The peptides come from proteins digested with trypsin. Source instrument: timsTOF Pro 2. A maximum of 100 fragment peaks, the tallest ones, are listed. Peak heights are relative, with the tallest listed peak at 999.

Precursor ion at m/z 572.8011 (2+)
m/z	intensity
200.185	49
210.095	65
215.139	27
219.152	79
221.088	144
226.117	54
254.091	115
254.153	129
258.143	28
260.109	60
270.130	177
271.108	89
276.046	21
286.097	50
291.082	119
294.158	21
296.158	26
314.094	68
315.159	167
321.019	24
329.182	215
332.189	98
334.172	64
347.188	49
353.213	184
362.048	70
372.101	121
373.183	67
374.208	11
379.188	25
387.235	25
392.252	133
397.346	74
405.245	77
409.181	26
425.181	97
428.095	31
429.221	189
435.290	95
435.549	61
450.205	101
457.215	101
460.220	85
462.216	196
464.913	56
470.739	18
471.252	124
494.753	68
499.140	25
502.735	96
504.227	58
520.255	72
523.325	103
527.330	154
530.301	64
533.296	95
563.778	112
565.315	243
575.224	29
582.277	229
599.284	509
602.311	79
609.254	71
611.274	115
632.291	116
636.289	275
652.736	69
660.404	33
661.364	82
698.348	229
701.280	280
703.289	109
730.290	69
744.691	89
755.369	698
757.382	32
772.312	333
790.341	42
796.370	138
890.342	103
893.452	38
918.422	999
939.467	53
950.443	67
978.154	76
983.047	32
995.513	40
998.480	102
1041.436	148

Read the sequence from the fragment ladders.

Since the precursor at m/z 572.8011 has charge 2+, its neutral mass is 1143.588 Da.

y ladder, starting at 19.018 for water plus a proton, read from the C-terminus:
y ion 347.188: +328.170 = an unresolved gap
y ion 462.216: +115.028 = D
y ion 599.284: +137.068 = H
y ion 698.348: +99.064 = V
y ion 755.369: +57.021 = G
y ion 918.422: +163.053 = Y
What is left from the last y ion to MH+: 226.17 = possibly L/I + L/I

The steps fix {226.17}YGVHD{328.170}, where a mass stands for residues that they leave open.

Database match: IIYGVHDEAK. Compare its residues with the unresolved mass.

II weighs 226.168, for the gap of 226.17.
EAK weighs 328.175, for the gap of 328.170.
Peptide mass: 1143.592 Da (calculated).

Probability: 99%
Fragment assignments:
347.188 → y3
462.216 → y4
599.284 → y5
698.348 → y6
755.369 → y7
918.422 → y8
998.480 → b9
329.182 → y3-H2O
334.172 → IYG internal
409.181 → GVHD internal
457.215 → YGVH internal